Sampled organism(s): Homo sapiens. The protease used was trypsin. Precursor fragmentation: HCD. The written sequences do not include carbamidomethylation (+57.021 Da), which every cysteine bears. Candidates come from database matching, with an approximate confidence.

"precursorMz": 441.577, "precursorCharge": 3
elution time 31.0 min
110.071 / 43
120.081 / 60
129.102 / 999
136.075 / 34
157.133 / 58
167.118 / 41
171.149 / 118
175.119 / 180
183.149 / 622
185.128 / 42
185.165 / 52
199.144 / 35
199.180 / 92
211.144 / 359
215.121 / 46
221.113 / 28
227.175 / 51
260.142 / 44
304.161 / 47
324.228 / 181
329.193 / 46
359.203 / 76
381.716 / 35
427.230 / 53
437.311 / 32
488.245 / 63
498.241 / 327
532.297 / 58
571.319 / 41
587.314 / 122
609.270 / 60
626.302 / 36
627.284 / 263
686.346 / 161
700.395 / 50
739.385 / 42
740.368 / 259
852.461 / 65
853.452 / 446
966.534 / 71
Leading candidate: MKPILLQ(deam)GHER (very strong)
Formula: C58H99N17O16S
Theoretical neutral mass: 1321.7176 Da
Intensity explained: 38%
Protein: Eukaryotic translation initiation factor 3 subunit I (EIF3I, Q13347)
Residues: 1-11
Residues the ladder does not order: M1-K2
Labelled peaks: 853.452 [y_7]; 498.241 [y_4]; 627.284 [y_5]; 740.368 [y_6]; 324.228 [int. PIL]; 175.119 [y_1]; 966.534 [y_8]; 609.270 [y_5-H2O]; 532.297 [y_9^2]; 427.230 [y_7^2]; 304.161 [y_2]; 260.142 [b_2]; 110.071 [imm H]; 437.311 [int. PILL]; 221.113 [y_3^2]